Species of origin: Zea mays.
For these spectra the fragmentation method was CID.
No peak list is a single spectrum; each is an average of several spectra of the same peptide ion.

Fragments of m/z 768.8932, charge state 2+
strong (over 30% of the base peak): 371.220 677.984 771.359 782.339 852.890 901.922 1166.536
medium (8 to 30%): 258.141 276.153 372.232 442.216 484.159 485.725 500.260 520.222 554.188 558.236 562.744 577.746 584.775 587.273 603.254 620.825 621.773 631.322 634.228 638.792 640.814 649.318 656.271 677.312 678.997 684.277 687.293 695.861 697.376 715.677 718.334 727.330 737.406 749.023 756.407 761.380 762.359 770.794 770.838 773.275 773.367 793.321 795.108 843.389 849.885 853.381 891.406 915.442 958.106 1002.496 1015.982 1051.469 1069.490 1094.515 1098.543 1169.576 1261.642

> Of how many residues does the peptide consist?
Number of residues: 13.

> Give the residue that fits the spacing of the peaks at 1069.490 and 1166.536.
The interval measures 97.046 and matches proline (P), residue mass 97.053.

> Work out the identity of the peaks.
276.153 (y2 +EK) | 520.222 (y4 +ED) | 782.339 (y6 +VY) | 1069.490 (y9 +STV) | 1166.536 (y10 +P) | 258.141 (b2 +KE) | 371.220 (b3 +I) | 1261.642 (b11) | 631.322 (b11^2+) | 695.861 (b12^2+ +E) | 1051.469 (y9-H2O) | 737.406 (b7-H2O) | 500.260 (b9-H2O^2+) | 687.293 (b12-NH3^2+)

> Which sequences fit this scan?
  KEIPSTVVYEDEK (firm, 99%)

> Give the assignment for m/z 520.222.
That peak, m/z 520.222, is y4: the last 4 residues (EDEK), charge 1+.

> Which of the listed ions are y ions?
y2, y4, y6, y9 and y10.

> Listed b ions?
b2, b3, b11 and b12.

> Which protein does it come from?
14 kDa zinc-binding protein (ZBP14, P42856), residues 25 to 37.